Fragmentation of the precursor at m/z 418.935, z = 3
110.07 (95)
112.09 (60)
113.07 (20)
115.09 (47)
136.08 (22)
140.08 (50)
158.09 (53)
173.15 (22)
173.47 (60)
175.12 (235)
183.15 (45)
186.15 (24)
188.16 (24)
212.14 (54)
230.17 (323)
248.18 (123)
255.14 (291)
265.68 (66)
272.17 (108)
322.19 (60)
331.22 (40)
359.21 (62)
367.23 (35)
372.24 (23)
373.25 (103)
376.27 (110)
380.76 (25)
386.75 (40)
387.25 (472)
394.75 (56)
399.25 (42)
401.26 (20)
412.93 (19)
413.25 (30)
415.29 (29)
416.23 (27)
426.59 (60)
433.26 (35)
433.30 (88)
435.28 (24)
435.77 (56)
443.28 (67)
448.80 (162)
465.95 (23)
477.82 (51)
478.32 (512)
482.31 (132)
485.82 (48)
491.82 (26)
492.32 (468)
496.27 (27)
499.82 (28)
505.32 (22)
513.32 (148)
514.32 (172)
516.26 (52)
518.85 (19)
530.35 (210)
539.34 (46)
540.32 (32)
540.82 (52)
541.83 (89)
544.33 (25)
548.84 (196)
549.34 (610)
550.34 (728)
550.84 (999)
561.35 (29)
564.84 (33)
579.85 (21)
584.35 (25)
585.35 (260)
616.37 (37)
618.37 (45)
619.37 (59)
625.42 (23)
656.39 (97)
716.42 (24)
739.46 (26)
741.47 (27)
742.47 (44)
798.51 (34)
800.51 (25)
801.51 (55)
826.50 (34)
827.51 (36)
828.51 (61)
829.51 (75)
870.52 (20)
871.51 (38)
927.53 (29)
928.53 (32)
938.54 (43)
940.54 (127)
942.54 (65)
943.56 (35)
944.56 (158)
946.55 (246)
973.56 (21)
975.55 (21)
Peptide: [TMT6plex]-EGK[TMT6plex]PIPR
Confidence: 0.98
Cleavages seen: 6 of 6 | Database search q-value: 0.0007 | Source protein: tRNA pseudouridine(55) synthase (CTHT_0062270, G0SE35) | Protein positions: 173-179 | Species: Chaetomium thermophilum | Observed mass: 1253.783 Da | Order not shown by the fragments: none
Peak assignments:
* 387.25 = b3^2+
* 492.32 = b5^2+
* 230.17 = whole tag
* 255.14 = y2-NH3
* 175.12 = y1
* 448.80 = y6^2+
* 482.31 = y4
* 272.17 = y2
* 359.21 = b1
* 112.09 = R-NH3 immonium
* 435.77 = b4^2+
* 158.09 = y1-NH3
* 331.22 = a1
* 416.23 = b2
* 625.42 = int(GK[TMT6plex]PI)
* 412.93 = precursor-H2O^3+

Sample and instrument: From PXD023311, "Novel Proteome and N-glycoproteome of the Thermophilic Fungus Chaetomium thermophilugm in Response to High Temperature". Source organism: Thermochaetoides thermophila. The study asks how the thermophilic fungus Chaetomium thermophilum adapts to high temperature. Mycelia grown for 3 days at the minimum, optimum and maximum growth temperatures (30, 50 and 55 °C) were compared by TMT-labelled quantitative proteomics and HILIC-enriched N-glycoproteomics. Conditions of this sample: strain: CGMCC 3.17990; material: mycelium; medium: CCM medium; time: 3 days growth; temperature: 30, 50 and 55 °C mixed in one TMT set; fraction: 11. Digestion enzyme: trypsin. How were the spectra acquired? On Q Exactive Plus, using HCD.